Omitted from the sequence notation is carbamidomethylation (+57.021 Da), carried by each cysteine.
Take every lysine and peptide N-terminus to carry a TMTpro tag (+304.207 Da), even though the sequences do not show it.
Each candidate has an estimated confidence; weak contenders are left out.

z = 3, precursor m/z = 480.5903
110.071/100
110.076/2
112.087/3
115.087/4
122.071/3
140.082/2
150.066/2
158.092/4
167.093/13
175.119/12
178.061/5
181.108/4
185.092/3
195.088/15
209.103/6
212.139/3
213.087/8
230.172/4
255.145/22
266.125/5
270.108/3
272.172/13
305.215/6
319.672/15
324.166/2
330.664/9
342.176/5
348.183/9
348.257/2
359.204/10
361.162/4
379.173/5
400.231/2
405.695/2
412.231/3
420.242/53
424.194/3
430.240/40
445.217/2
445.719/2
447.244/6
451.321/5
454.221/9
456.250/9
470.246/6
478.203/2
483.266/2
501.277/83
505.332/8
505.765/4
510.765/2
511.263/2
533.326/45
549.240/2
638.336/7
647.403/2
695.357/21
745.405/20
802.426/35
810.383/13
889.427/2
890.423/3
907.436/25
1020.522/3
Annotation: 110.07 (immonium H) | 501.28 (y5) | 420.24 (b1) | 533.33 (b2) | 430.24 (y4) | 802.43 (b5) | 907.44 (y9) | 255.15 (y2-NH3) | 695.36 (y7) | 745.41 (b4) | 319.67 (y6²⁺) | 195.09 (GH internal) | 167.09 (GH-CO internal) | 272.17 (y2) | 810.38 (y8) | 175.12 (y1) | 359.20 (y3) | 348.18 (y7²⁺) | 454.22 (y9²⁺) | 505.33 (a2) | 213.09 (PD internal) | 638.34 (y6) | 470.25 (b6²⁺) | 209.10 (HA internal) | 305.22 (whole tag) | 342.18 (y3-NH3) | 266.13 (GHA internal) | 181.11 (HA-CO internal) | 158.09 (y1-NH3) | 505.77 (b7²⁺) | 185.09 (SP internal) | 112.09 (immonium R-NH3) | 1020.52 (y10) | 270.11 (PDG internal) | 412.23 (y4-H2O) | 549.24 (PDGHAA internal) | 889.43 (y9-H2O) | 478.20 (PDGHA internal) | 445.72 (y9-H2O²⁺ isotope) | 483.27 (y5-H2O) | 445.22 (y9-H2O²⁺) | 405.70 (y8²⁺) | 511.26 (y10²⁺ isotope) | 510.77 (y10²⁺)
Putative peptide: DLPDGHAASPR - 0.99
Mods: only the fixed ones; Molecular formula: C55[13C]7H99N17[15N]2O20; Theoretical neutral mass: 1438.7489 Da; Matched intensity: 90%; Backbone bonds with an ion: 10 of 10; Taxon: Homo sapiens; Residues whose order the peaks leave open: none

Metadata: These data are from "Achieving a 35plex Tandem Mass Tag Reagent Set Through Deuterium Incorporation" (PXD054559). This one is from Homo sapiens. The study extends TMTpro isobaric tagging to a 35-plex set by adding deuterium-containing reporter variants, normalising non-deuterated and deuterated channels as separate sub-plexes joined by a bridge channel. The approach was applied to compare protein expression between human cell lines and to a cysteine chemoproteomics experiment for compounds binding Pin1 cysteine-113. Recorded for this sample: material: cells. The protein sample was treated with trypsin for digestion. Note that fragmentation was by HCD.